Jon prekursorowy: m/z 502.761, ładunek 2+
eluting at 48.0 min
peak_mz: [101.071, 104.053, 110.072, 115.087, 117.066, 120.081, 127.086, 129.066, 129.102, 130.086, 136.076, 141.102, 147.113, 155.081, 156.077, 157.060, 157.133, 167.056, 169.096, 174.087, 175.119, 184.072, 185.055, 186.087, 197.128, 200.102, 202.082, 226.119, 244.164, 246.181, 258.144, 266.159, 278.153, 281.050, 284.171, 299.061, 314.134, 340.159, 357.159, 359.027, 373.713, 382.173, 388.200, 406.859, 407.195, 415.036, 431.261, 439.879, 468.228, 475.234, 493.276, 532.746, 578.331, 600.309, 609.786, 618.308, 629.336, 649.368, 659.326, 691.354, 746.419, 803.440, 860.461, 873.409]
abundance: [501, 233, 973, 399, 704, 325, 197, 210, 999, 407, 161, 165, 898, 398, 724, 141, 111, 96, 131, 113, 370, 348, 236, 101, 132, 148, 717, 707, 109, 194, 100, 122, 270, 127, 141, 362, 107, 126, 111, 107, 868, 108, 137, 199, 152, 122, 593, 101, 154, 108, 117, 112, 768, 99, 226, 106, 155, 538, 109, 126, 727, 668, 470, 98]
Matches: {"[Carbamidomethyl]-SGGPAFGQVK": "probable, 85%", "none of these": "unlikely, 15%"}
Molecular formula: C44H69N13O14
Calculated mass: 1003.5087 Da
Bond coverage: 8 of 9
Neutral mass: 1003.507 Da
Stretches of unproven order: G7-Q8
Interpreted peaks: 101.071 = immonium Q | 117.066 = a1 | 120.081 = immonium F | 127.086 = GP-CO internal | 129.102 = y1-H2O | 130.086 = y1-NH3 | 141.102 = PA-CO internal | 147.113 = y1 | 155.081 = GP internal | 169.096 = PA internal | 174.087 = a2 | 184.072 = b2-H2O | 186.087 = GQ internal | 202.082 = b2 | 226.119 = GPA internal | 246.181 = y2 | 373.713 = y7 2+ | 431.261 = y4 | 578.331 = y5 | 600.309 = PAFGQV internal | 649.368 = y6 | 746.419 = y7 | 803.440 = y8 | 860.461 = y9

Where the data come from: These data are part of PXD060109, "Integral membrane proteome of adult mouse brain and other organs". Organism: Mus musculus. Sample conditions: genotype: wild type; material: bladder; extract: integral membrane fraction (carbonate-extracted); time: adult. The peptides come from proteins digested with trypsin.